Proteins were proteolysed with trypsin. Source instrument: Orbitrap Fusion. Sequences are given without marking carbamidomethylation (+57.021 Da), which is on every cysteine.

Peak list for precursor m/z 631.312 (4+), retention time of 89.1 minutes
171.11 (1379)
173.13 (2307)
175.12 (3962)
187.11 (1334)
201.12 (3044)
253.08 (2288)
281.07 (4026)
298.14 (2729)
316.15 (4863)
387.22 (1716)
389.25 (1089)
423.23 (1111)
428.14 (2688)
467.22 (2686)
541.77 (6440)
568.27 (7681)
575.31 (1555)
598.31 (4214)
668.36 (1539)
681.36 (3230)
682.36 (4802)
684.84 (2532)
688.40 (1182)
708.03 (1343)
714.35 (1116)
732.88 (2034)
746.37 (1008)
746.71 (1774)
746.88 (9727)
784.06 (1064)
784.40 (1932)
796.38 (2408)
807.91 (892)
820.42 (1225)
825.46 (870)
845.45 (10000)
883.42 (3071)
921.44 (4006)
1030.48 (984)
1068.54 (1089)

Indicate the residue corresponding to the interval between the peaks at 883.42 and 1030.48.
Here the gap is 147.06, a match for phenylalanine (F) with its residue mass of 147.07.

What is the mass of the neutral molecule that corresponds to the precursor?
The value is 2521.219 Da, the product of (m/z − 1.00728) and 4.

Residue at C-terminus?
R, arginine.

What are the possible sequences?
- LAGRGGSDRPDLPAEFSDITYER: 99%

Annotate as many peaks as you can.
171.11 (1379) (unknown)
173.13 (2307) (unknown)
175.12 (3962) (y1+)
187.11 (1334) (unknown)
201.12 (3044) (unknown)
253.08 (2288) (unknown)
281.07 (4026) (unknown)
298.14 (2729) (internal-PAE)
316.15 (4863) (internal-SDI)
387.22 (1716) (unknown)
389.25 (1089) (unknown)
423.23 (1111) (unknown)
428.14 (2688) (unknown)
467.22 (2686) (y3+)
541.77 (6440) (b11++)
568.27 (7681) (y4+)
575.31 (1555) (unknown)
598.31 (4214) (b12++)
668.36 (1539) (unknown)
681.36 (3230) (y5+)
682.36 (4802) (b14++)
684.84 (2532) (unknown)
688.40 (1182) (unknown)
708.03 (1343) (unknown)
714.35 (1116) (b8+)
732.88 (2034) (unknown)
746.37 (1008) (unknown)
746.71 (1774) (unknown)
746.88 (9727) (b15++)
784.06 (1064) (unknown)
784.40 (1932) (unknown)
796.38 (2408) (y6+)
807.91 (892) (unknown)
820.42 (1225) (b16++)
825.46 (870) (unknown)
845.45 (10000) (unknown)
883.42 (3071) (y7+)
921.44 (4006) (b18++)
1030.48 (984) (y8+)
1068.54 (1089) (unknown)